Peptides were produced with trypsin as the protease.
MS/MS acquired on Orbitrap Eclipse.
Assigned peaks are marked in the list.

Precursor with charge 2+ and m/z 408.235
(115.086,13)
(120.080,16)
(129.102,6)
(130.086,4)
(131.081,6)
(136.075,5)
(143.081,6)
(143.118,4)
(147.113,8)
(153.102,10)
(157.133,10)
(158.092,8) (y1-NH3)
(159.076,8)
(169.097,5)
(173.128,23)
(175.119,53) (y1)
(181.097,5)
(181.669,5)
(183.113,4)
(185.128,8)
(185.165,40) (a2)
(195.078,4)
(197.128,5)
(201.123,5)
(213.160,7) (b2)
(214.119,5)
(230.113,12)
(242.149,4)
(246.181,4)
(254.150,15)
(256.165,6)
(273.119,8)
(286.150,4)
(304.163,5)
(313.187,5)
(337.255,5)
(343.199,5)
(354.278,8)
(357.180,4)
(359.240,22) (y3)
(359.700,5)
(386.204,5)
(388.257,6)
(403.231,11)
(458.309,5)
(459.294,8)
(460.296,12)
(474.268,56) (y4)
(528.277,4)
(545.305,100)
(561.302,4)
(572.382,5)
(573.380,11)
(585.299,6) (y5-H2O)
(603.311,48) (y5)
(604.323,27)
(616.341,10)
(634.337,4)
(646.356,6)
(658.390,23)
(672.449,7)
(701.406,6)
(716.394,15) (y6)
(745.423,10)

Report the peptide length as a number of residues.
It has 7 residues.

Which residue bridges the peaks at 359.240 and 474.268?
The gap equals 115.028 and corresponds to aspartate (D), which has a residue mass of 115.027.

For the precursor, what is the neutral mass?
814.455 Da, obtained as 2 × (m/z − 1.00728).

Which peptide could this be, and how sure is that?
* VIEDALR, confident